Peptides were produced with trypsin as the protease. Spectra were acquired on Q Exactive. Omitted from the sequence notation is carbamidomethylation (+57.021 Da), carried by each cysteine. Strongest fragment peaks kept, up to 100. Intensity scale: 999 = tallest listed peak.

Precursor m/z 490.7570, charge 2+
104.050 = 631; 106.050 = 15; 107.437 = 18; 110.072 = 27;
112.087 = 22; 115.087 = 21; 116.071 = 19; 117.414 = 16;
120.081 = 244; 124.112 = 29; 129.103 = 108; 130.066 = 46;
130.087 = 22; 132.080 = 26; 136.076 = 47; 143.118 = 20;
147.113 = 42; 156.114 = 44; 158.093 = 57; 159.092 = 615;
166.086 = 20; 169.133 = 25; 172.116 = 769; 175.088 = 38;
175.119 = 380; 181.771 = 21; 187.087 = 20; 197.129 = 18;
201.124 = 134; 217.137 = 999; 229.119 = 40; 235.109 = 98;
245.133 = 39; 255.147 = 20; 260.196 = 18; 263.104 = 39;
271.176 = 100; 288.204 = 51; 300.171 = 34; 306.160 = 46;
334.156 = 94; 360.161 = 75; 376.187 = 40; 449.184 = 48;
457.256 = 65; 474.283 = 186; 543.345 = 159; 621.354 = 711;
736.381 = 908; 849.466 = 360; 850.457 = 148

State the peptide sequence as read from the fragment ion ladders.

A precursor at m/z 490.7570 with charge 2+ means a neutral mass of 979.499 Da.

y series read C-terminus first; origin at water plus a proton (19.018):
y1 175.119: +156.101 = R
y2 288.204: +113.085 = L/I
y3 474.283: +186.079 = W
y4 621.354: +147.071 = F
y5 736.381: +115.027 = D
y6 849.466: +113.085 = L/I
Going from the last y ion to the whole peptide (MH+): 131.04 = M

Start at 1.007 (a proton) and follow the b series from the N-terminus:
b2 245.133: +244.126 = a gap that may be F + P, or L/I + M (this step gives no order)
b3 360.161: +115.028 = D

Match: MLDFWIR, calculated mass 979.495 Da. Note that the steps do not separate L from I.

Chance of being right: 99%
Explained peaks: 112.087 is immonium R-NH3 | 120.081 is immonium F | 158.093 is y1-NH3 | 159.092 is immonium W | 175.119 is y1 | 201.124 is internal LD-CO | 217.137 is a2 | 229.119 is internal LD | 235.109 is internal DF-CO | 245.133 is b2 | 263.104 is internal DF | 271.176 is y2-NH3 | 288.204 is y2 | 300.171 is internal WI | 306.160 is internal FW-CO | 334.156 is internal FW | 360.161 is b3 | 376.187 is internal LDF | 449.184 is internal DFW | 457.256 is y3-NH3 | 474.283 is y3 | 621.354 is y4 | 736.381 is y5 | 849.466 is y6